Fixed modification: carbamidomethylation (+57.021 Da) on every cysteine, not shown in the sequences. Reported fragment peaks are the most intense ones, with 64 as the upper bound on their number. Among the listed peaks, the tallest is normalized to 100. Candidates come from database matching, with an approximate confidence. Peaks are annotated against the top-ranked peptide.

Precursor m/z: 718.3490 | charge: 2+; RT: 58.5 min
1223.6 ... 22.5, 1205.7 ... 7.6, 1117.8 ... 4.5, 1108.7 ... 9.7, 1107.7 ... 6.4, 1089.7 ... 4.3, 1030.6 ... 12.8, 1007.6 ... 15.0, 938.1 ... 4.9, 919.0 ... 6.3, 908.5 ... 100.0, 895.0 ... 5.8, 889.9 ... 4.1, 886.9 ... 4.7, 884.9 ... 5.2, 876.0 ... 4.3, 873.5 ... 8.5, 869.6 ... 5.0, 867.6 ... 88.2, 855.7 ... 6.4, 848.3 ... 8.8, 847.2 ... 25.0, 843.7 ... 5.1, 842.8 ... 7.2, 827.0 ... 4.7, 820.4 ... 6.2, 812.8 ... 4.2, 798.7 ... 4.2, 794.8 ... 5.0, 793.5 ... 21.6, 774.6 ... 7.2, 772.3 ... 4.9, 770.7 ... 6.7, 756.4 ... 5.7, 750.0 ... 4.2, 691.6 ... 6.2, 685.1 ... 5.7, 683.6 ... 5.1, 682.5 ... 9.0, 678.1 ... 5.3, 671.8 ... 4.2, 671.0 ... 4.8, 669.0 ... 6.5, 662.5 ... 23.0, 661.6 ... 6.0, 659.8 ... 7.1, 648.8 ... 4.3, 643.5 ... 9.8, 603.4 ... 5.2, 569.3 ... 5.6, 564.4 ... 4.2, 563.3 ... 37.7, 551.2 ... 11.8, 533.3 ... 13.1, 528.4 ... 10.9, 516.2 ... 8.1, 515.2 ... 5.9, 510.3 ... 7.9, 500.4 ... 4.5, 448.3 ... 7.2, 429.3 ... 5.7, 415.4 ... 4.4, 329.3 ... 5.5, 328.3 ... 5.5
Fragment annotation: b3 = 328.3; b4 = 429.3; y3 = 448.3; a5 = 500.4; b5-H2O = 510.3; b5 = 528.4; y4 = 563.3; y4 isotope = 564.4; b6 = 643.5; y5 = 662.5; y11^2 = 669.0; b7-H2O = 756.4; b7 = 774.6; y6 = 793.5; b8 = 873.5; y7 = 908.5; y8 = 1007.6; y9 = 1108.7; y10-H2O = 1205.7; y10 = 1223.6
Peptide: VLDTVDMVDCLR
Confidence: very high
Mods: only the fixed ones
Cleavages seen: 9 of 11
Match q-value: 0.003
Neutral mass: 1434.683 Da
Stretches of unproven order: C10-R12

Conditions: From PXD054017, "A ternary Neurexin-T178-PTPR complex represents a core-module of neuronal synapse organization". Species listed for the study: Mus musculus and Rattus norvegicus. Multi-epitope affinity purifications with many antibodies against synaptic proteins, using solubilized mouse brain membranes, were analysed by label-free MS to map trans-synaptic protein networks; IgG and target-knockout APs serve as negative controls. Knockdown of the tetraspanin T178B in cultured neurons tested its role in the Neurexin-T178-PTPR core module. Sample details: material: brain membrane fraction; treatment: affinity purification with anti-NLGN3; method: Orbitrap Elite, CID top10. Cleaved with trypsin. Spectra were acquired by CID fragmentation. Expect fragment mass errors of up to 0.5 m/z.